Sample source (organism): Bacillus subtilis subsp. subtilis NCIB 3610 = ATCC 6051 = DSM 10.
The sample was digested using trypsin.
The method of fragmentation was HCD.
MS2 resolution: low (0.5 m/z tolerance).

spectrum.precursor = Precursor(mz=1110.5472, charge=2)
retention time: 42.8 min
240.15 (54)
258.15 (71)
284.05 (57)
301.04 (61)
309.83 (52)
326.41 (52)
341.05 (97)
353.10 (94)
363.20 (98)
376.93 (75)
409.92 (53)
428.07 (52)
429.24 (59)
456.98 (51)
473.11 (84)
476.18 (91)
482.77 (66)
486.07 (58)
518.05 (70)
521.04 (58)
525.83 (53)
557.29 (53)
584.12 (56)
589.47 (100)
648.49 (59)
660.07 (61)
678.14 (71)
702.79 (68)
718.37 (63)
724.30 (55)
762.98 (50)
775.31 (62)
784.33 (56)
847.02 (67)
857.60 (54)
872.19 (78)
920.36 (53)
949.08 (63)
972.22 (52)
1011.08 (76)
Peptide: YSQM[Oxidation]TPHELNTEIALLSEK
Certainty: 0.90
Mods: oxidation on M4 | Chemical formula: C96H154N24O34S | Precursor error: +0.8 ppm | Protein: Uncharacterized protein YfhH (yfhH, O31576)
Peak labels:
240.15 (54) none
258.15 (71) none
284.05 (57) none
301.04 (61) none
309.83 (52) none
326.41 (52) none
341.05 (97) none
353.10 (94) none
363.20 (98) y3
376.93 (75) none
409.92 (53) none
428.07 (52) none
429.24 (59) none
456.98 (51) none
473.11 (84) none
476.18 (91) y4
482.77 (66) none
486.07 (58) none
518.05 (70) none
521.04 (58) none
525.83 (53) none
557.29 (53) none
584.12 (56) none
589.47 (100) y5
648.49 (59) none
660.07 (61) none
678.14 (71) none
702.79 (68) none
718.37 (63) none
724.30 (55) b6
762.98 (50) none
775.31 (62) none
784.33 (56) none
847.02 (67) none
857.60 (54) none
872.19 (78) none
920.36 (53) none
949.08 (63) none
972.22 (52) none
1011.08 (76) none